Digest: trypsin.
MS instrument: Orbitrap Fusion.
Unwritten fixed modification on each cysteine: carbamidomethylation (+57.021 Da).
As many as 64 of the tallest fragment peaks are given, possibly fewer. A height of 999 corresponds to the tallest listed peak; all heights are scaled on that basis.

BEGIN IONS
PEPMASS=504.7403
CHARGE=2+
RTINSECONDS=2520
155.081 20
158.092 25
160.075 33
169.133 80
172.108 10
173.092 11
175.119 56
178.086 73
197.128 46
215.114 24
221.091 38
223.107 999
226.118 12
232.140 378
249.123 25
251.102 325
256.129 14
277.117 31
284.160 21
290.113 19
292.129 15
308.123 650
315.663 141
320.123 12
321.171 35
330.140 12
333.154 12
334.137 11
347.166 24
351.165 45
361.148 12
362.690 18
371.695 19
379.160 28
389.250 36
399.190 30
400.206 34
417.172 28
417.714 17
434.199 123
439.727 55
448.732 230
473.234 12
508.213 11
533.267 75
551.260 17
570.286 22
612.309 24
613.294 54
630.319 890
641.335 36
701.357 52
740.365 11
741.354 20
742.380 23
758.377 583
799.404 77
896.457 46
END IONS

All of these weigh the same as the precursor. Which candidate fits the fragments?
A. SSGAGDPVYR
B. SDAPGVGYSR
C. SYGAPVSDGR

The answer is C, SYGAPVSDGR.

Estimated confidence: 0.99
Ion assignments:
m/z 158.09: y1-17
m/z 169.13: PV-28 internal
m/z 175.12: y1
m/z 197.13: PV internal
m/z 215.11: y2-17
m/z 221.09: YG internal
m/z 223.11: a2
m/z 226.12: GAP internal
m/z 232.14: y2
m/z 251.10: b2
m/z 284.16: PVS internal
m/z 290.11: b3-18
m/z 292.13: YGA internal
m/z 308.12: b3
m/z 315.66: y6^2
m/z 330.14: y3-17
m/z 347.17: y3
m/z 351.17: a4
m/z 361.15: b4-18
m/z 379.16: b4
m/z 399.19: PVSD internal
m/z 417.17: y4-17
m/z 434.20: y4
m/z 533.27: y5
m/z 612.31: y6-18
m/z 613.29: y6-17
m/z 630.32: y6
m/z 701.36: y7
m/z 740.37: y8-18
m/z 741.35: y8-17
m/z 758.38: y8